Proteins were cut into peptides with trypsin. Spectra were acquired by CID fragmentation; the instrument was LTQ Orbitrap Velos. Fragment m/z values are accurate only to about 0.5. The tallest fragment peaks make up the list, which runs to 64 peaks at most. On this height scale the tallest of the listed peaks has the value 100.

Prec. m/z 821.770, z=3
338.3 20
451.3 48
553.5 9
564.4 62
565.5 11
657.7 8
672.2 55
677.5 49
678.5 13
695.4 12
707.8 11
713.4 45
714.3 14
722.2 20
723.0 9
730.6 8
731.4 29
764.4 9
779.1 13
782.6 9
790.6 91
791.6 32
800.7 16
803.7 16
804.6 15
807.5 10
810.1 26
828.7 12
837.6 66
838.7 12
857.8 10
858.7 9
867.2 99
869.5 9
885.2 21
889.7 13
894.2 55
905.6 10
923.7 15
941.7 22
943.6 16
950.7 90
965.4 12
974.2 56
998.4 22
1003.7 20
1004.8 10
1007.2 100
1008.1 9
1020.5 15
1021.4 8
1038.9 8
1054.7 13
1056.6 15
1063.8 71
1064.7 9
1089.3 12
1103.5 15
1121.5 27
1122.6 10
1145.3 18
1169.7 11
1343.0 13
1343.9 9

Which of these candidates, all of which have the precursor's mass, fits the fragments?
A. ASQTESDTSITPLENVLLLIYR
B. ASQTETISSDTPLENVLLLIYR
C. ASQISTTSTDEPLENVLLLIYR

ASQTETISSDTPLENVLLLIYR, labeled B.

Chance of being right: 99%
Marked peaks:
y2 338.3
y3 451.3
y4 564.4
y4+i 565.5
y11(2+) 672.2
y5 677.5
y5+i 678.5
b7-18 713.4
b7-18+i 714.3
b14(2+) 730.6
b7 731.4
b15-18(2+) 779.1
y6 790.6
y6+i 791.6
b16-18(2+) 828.7
b16(2+) 837.6
y15(2+) 867.2
b17-18(2+) 885.2
y7 889.7
b17(2+) 894.2
b9 905.6
y16(2+) 923.7
b18-18(2+) 941.7
b18(2+) 950.7
y17(2+) 974.2
y8 1003.7
y8+i 1004.8
b19(2+) 1007.2
b10 1020.5
b10+i 1021.4
y18(2+) 1038.9
b20-18(2+) 1054.7
b20(2+) 1063.8
y19(2+) 1089.3
b11-18 1103.5
b11 1121.5
b11+i 1122.6
b21(2+) 1145.3
y11 1343.0
y11+i 1343.9